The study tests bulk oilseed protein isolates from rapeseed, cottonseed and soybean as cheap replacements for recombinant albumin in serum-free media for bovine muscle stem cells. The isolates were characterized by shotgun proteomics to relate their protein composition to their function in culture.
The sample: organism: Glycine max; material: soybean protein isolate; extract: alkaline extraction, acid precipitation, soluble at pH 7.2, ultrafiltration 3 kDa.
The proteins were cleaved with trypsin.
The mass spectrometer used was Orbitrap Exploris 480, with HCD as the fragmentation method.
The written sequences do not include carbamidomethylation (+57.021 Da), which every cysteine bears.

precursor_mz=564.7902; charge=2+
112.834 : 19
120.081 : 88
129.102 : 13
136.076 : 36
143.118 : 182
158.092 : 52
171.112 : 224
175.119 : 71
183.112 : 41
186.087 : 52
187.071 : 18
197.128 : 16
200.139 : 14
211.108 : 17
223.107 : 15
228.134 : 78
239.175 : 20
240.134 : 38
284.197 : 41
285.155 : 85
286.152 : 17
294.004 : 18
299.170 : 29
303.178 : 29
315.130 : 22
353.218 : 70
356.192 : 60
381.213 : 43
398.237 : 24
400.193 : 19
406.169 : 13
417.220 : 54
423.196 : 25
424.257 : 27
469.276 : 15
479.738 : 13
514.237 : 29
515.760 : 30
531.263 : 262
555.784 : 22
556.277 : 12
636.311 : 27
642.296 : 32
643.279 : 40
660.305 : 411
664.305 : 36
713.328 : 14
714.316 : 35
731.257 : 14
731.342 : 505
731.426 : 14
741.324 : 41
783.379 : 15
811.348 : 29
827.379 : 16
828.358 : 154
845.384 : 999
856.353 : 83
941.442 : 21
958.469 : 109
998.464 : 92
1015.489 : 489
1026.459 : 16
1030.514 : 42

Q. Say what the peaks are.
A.
ion	m/z
a2	143.118
y1-NH3	158.092
b2	171.112
y1	175.119
int. NA	186.087
int. IN-CO	200.139
int. IN	228.134
b3	284.197
int. GIN	285.155
y2-NH3	286.152
int. INA	299.170
y2	303.178
int. NAE	315.130
int. GINA	356.192
b4-NH3	381.213
b4	398.237
y3-NH3	400.193
y3	417.220
y7^2	423.196
b5	469.276
y8^2	479.738
y4-NH3	514.237
y4	531.263
prec-H2O^2	555.784
prec-NH3^2	556.277
y5-H2O	642.296
y5-NH3	643.279
y5	660.305
y6-H2O	713.328
y6-NH3	714.316
y6	731.342
y7-H2O	827.379
y7-NH3	828.358
y7	845.384
y8-NH3	941.442
y8	958.469
y9-NH3	998.464
y9	1015.489

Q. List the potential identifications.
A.
* IGINAENNQR - 99%

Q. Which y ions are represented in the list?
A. y1, y2, y3, y4, y5, y6, y7, y8 and y9.

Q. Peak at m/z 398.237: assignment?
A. The signal at m/z 398.237 is annotated b4: the first 4 residues (IGIN), charge 1+.

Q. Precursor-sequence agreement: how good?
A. Since the calculated m/z is 564.7914, the error works out to -2.2 ppm.

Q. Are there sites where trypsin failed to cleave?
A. No site was missed.